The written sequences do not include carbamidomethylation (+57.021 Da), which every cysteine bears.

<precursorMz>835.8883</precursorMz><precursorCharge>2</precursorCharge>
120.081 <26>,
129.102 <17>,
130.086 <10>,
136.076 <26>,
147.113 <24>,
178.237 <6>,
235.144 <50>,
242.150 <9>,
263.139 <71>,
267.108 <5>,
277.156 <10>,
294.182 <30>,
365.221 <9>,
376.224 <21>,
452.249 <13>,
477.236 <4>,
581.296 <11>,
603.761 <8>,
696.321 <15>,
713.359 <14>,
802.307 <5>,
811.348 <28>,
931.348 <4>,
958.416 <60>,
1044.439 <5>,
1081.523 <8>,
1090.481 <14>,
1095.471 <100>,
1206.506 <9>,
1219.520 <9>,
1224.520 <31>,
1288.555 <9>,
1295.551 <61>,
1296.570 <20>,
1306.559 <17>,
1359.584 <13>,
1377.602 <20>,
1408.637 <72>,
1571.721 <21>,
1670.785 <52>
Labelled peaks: 147.113: y1 +K, 294.182: y2 +F, 365.221: y3 +A, 452.249: y4 +S, 581.296: y5 +E, 696.321: y6 +D, 811.348: y7 +D, 958.416: y8 +F, 1095.471: y9 +H, 1224.520: y10 +E, 1295.551: y11 +A, 1408.637: y12 +L, 1571.721: y13 +Y, 263.139: b2 +VY, 376.224: b3 +L, 713.359: b6 +AEH, 1090.481: b9 +FDD, 1219.520: b10 +E, 1306.559: b11 +S, 1377.602: b12 +A, 129.102: y1-H2O, 130.086: y1-NH3, 277.156: y2-NH3, 1206.506: y10-H2O, 603.761: y10-H2O++, 1288.555: b11-H2O, 1359.584: b12-H2O, 235.144: a2, 267.108: EH internal, 477.236: YLAE internal, 120.081: F immonium, 136.076: Y immonium
ID: VYLAEHFDDESAFK
Chance of being right: 0.99
Modifications: none
Formula: C77H107N17O25
Calculated monoisotopic mass: 1669.7624 Da
Precursor mass error: -0.2 ppm
Matched intensity: 88%
Cleavages seen: 13 of 13
Protein match: Calnexin (LOC113508548, A0A7E5X4Y7)
Residues: 56-69
Protein's organism: Trichoplusia ni
Precursor neutral mass: 1669.762 Da
Stretches of unproven order: none

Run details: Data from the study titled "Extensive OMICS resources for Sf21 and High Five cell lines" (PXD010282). Organisms in this study: Spodoptera frugiperda and Trichoplusia ni. Sample conditions: strain: High Five; material: cells; extract: tryptic peptides, high pH reversed-phase prefractionated; method: MaxQuant Andromeda peak list, HCD FTMS. Digestion of the proteins employed trypsin. The software merged each recognised isotope cluster into one peak at charge 1.